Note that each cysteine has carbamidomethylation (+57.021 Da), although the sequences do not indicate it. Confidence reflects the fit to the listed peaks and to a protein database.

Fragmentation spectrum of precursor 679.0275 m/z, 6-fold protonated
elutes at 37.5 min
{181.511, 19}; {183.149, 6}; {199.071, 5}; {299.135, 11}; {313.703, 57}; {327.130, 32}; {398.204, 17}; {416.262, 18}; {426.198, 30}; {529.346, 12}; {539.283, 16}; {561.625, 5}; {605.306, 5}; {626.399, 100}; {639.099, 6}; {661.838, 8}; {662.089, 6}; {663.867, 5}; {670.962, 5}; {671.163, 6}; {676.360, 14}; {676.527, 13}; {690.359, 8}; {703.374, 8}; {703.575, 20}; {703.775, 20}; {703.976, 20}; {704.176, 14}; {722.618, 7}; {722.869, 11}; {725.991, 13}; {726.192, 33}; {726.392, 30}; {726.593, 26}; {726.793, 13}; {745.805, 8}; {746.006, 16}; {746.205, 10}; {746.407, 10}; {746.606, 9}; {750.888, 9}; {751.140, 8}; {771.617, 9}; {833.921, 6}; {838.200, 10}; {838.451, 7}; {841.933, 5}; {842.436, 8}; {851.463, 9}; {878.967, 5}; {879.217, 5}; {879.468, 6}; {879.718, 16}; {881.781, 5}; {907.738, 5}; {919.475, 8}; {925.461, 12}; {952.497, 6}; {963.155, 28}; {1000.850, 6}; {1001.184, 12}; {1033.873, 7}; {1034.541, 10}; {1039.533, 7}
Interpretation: ESGAVLYEAGRDAVVPPLAIRPARVEDHDDMLPILQR (weak)
Ions assigned: 626.399 [y5] | 313.703 [y5++] | 327.130 [b4-H2O] | 426.198 [b5-H2O] | 416.262 [y3] | 539.283 [b6-H2O] | 529.346 [y4] | 851.463 [y22+++] | 199.071 [b2-H2O]

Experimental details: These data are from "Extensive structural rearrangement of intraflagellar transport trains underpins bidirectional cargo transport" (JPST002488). This one is from Chlamydomonas reinhardtii. Sample details: strain: CC-4422 (dhc1b-3, mt+); genotype: dhc1b-3 temperature-sensitive dynein-2 heavy chain mutant; material: cilia; treatment: 34 °C for 10 hours, in situ DSSO cross-linking; medium: Tris-acetate-phosphate (TAP); extract: DSSO cross-linked peptides, size exclusion chromatography fraction; fraction: SEC A4. For digestion, trypsin was used. Spectra were acquired on Orbitrap Eclipse.